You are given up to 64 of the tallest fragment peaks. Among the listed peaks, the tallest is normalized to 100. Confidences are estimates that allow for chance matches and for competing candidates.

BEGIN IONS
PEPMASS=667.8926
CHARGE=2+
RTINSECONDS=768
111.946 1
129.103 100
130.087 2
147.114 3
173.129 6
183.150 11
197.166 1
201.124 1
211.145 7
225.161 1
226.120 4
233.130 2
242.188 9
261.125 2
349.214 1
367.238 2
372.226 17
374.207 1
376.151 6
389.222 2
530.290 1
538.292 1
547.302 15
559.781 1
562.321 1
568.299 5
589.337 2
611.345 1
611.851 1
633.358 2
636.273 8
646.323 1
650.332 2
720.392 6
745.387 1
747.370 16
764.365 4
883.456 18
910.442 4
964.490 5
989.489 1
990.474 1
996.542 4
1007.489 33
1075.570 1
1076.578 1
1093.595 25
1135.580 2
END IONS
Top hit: LKPIYSANVTTK - very high
Modified residues: none; Chemical formula: C61H103N15O18; Theoretical neutral mass: 1333.7606 Da; Matched intensity: 57%; Cleavages seen: 9 of 11; From protein: Glycoside hydrolase/deacetylase, beta/alpha-barrel (DEACI_1891, A0A8S0XWS8); Taxon: Acididesulfobacillus acetoxydans; Measured neutral mass: 1333.771 Da; Residues whose order the peaks leave open: N8-V9
Peak assignments: y1-H2O = 129.103, y1-NH3 = 130.087, y1 = 147.114, b2-NH3 = 225.161, b2 = 242.188, y3 = 349.214, internal PIY = 374.207, y10-H2O²⁺ = 538.292, y10²⁺ = 547.302, y5 = 562.321, y11²⁺ = 611.345, y11²⁺ isotope = 611.851, y6 = 633.358, internal PIYSAN = 646.323, y7 = 720.392, y8 = 883.456, y9 = 996.542, y10-NH3 = 1076.578, y10 = 1093.595
Probable co-eluting peptide: SLKPYPYDPQK (2+), giving b2 = 201.124, y3 = 372.226, b5 = 589.337, y6 = 747.370, y7 = 910.442, y8 = 1007.489, y9 = 1135.580

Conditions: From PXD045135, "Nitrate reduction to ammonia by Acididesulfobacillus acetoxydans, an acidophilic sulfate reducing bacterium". The sample originates from Acididesulfobacillus acetoxydans. The sample: strain: DSM 29876; material: cells; medium: anoxic basal medium with glycerol and yeast extract; time: mid-exponential phase; treatment: nitrate as electron acceptor (20 mM nitrate). Proteins were proteolysed with trypsin. Instrument used: Orbitrap Exploris 480. Fragmentation used: HCD.